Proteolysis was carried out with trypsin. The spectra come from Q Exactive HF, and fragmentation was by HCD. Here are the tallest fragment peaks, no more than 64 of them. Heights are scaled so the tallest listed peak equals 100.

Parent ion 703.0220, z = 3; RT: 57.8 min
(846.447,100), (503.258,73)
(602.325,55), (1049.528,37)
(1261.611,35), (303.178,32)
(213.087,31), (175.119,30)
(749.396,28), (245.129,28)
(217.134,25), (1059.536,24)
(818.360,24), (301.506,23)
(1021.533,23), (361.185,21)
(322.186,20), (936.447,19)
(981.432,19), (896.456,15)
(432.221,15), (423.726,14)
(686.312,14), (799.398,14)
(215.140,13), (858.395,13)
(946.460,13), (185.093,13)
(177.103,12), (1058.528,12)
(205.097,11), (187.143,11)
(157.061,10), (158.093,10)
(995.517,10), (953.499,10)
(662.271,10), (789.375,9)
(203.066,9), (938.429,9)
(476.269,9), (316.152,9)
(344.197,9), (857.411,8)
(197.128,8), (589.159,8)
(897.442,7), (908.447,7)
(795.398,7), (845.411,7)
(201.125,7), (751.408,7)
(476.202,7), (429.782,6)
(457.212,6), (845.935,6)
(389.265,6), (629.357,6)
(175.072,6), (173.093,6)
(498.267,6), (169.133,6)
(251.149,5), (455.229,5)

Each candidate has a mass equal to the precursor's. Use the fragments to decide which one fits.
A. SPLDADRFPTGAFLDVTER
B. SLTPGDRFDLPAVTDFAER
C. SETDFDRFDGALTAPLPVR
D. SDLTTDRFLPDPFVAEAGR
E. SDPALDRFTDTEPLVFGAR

D

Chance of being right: 0.99
Fragment ions: 158.093 y1-NH3; 175.072 a2; 175.119 y1; 185.093 int PD-CO; 187.143 int LT-CO; 197.128 int LT-H2O; 203.066 b2; 213.087 int PD; 215.140 int LT; 217.134 int PF-CO; 245.129 int PF; 303.178 y3; 316.152 b3; 344.197 int PFV; 423.726 y8^2; 432.221 y4; 457.212 int PDPF; 503.258 y5; 602.325 y6; 749.396 y7; 789.375 b7; 845.935 y15^2; 846.447 y8; 896.456 y16^2; 908.447 a8; 936.447 b8; 1021.533 a9; 1049.528 b9; 1058.528 y10; 1261.611 b11